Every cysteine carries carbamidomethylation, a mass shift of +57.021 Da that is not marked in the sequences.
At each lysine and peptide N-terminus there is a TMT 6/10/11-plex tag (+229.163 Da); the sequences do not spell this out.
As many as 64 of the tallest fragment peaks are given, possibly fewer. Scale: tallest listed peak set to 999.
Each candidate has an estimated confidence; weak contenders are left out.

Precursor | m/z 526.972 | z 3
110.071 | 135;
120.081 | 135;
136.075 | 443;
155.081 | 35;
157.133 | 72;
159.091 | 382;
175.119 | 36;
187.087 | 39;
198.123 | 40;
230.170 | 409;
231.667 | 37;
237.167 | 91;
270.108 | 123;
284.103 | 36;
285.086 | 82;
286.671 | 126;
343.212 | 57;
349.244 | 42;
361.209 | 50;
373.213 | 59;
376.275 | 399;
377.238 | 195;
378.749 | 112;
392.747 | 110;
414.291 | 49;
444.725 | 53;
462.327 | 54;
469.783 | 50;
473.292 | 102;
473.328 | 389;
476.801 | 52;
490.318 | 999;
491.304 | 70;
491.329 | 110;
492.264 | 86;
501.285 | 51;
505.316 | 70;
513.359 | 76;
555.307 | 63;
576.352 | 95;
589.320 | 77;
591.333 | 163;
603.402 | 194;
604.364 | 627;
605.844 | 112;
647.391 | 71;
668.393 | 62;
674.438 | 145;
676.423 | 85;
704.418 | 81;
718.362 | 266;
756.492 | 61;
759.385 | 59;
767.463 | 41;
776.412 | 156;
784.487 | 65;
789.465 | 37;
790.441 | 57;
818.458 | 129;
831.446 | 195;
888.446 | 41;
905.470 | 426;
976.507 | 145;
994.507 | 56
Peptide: FINWDAINK - secure
Modified residues: only the fixed ones; Explained intensity: 49%; Backbone bonds with an ion: 7 of 8; Protein: Dermokine (Dmkn, Q6P253); Taxon: Mus musculus; Observed mass: 1577.894 Da; Residues whose order the peaks leave open: I7-N8
Peaks accounted for:
ion	m/z
imm(F)	120.081
imm(W)	159.091
tag ion	230.170
a1	349.244
y1	376.275
b1	377.238
a2	462.327
y2-NH3	473.292
b2	490.318
y3	603.402
b3	604.364
y4	674.438
y5	789.465
b4	790.441
b5-NH3	888.446
b5	905.470
b6	976.507

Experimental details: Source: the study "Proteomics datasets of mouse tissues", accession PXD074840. organism=Mus musculus. Experimental condition: strain: C57BL/6N; sex: male and female mixed in TMT set. Protease: trypsin. Acquisition: HCD on Orbitrap Exploris 240.